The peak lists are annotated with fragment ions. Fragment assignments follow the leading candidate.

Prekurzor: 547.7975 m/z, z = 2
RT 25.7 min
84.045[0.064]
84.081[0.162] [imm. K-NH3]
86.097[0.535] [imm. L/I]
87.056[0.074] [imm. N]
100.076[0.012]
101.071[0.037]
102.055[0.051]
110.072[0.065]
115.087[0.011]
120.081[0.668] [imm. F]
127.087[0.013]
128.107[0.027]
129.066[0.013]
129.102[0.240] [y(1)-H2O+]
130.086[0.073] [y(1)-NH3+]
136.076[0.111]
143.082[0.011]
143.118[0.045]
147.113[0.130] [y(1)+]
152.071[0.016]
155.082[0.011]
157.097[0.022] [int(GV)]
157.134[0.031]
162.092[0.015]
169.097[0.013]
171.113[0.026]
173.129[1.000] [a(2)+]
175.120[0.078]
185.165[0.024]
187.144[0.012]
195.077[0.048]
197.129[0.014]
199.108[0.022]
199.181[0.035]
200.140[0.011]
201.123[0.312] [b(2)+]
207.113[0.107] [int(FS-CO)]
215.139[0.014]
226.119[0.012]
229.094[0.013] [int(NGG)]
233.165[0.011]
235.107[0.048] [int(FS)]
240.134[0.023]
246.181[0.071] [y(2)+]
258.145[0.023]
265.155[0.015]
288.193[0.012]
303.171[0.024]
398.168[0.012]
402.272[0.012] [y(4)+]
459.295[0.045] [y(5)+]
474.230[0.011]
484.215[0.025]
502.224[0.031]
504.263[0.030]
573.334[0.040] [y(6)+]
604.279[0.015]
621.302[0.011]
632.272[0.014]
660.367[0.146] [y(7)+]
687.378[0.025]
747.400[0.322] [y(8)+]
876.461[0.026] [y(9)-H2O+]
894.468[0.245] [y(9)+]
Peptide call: SLFSSNGGVVK
Est. probability: 0.99
Other contenders: none in contention
Chemical formula: C48H79N13O16; Theoretical neutral mass: 1093.5768 Da; Precursor mass error: +3.4 ppm; Intensity explained: 79%; Backbone bonds with an ion: 8 of 10; From protein: Polypyrimidine tract-binding protein 1 (Ptbp1, P17225); Observed mass: 1093.580 Da; Order not shown by the fragments: S1-L2, G8-V9

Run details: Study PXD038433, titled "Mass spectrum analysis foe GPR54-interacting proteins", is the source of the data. Sample species: Mus musculus. The sample: strain: RAW264.7; material: macrophage cell line whole-cell lysate; time: 20 minutes; extract: anti-Gpr54 immunoprecipitation, on-bead tryptic digest. The digestion used trypsin. Spectra were acquired by HCD fragmentation; the instrument was Q Exactive.